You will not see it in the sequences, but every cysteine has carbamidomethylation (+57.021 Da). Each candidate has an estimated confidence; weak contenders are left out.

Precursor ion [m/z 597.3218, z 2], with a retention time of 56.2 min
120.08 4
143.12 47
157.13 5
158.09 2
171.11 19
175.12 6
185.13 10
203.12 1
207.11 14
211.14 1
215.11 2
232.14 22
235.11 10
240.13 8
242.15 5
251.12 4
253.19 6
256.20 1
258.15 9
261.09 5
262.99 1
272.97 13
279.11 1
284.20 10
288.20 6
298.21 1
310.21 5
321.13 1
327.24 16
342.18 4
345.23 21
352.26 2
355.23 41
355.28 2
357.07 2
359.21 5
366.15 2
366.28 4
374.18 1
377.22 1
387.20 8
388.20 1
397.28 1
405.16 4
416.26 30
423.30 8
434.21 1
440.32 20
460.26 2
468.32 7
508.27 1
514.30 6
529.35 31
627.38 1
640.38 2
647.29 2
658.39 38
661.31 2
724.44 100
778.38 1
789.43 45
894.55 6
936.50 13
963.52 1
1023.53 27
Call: GISFMELALGR
Match confidence: 99%
Formula: C53H88N14O15S; Intensity explained: 64%; Observed mass: 1192.629 Da; Order not shown by the fragments: G1-I2
Peak annotations: y1 +R at 175.12; y2 +G at 232.14; y3 +L at 345.23; y4 +A at 416.26; y5 +L at 529.35; y6 +E at 658.39; y7 +M at 789.43; y8 +F at 936.50; y9 +S at 1023.53; b2 +GI at 171.11; b3 +S at 258.15; b7 at 778.38; y1-NH3 at 158.09; y2-NH3 at 215.11; y6-H2O at 640.38; b3-H2O at 240.13; b4-H2O at 387.20; b6-H2O at 647.29; a2 at 143.12; int(LA-CO) at 157.13; int(LA) at 185.13; int(SF-CO) at 207.11; int(SF) at 235.11; int(ALG) at 242.15; int(FM-CO) at 251.12; int(ME) at 261.09; int(FM) at 279.11; int(LAL) at 298.21; int(LALG) at 355.23; int(SFM) at 366.15; immonium F at 120.08

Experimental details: Sample species: Homo sapiens. Fragmentation mode: HCD.